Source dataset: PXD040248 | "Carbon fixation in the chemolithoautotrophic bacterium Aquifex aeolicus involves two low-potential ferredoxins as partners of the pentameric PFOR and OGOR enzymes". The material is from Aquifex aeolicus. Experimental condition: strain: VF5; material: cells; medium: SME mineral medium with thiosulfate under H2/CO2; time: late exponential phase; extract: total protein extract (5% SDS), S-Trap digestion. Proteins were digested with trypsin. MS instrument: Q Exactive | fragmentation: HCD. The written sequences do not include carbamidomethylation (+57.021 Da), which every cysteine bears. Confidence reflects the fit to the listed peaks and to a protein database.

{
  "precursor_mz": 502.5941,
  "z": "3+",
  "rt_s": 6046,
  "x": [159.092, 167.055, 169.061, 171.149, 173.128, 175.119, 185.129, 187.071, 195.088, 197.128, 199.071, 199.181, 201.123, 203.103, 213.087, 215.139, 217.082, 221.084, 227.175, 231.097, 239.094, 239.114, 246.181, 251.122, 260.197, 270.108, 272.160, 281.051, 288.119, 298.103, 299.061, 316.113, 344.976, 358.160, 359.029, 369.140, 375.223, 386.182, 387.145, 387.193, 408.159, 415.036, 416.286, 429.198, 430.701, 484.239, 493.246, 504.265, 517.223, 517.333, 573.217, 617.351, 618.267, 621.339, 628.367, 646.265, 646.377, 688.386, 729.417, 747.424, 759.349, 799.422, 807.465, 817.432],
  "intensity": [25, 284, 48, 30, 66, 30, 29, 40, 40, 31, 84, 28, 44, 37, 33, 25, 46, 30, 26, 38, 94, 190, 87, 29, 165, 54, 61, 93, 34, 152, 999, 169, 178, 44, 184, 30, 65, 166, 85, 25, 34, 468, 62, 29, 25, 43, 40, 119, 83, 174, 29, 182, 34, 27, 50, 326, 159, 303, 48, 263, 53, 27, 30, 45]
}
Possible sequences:
1. THFMEITETGLVK (prob. 99%)
Calculated mass: 1504.7596 Da | Bonds covered: 9 of 12 | From protein: KaiC domain-containing protein (aq_204, O66582) | Protein's organism: Aquifex aeolicus | Measured neutral mass: 1504.760 Da
Assigned peaks:
646.27: b(5)
747.42: y(7)
239.11: b(2)
517.33: y(5)
386.18: b(3)
646.38: y(6)
246.18: y(2)
517.22: b(4)
416.29: y(4)
272.16: internal-TGL
270.11: internal-ETG-H2O
759.35: b(6)
628.37: y(6)-H2O
729.42: y(7)-H2O
288.12: internal-ETG
408.16: internal-FME
618.27: a(5)
430.70: b(7)^2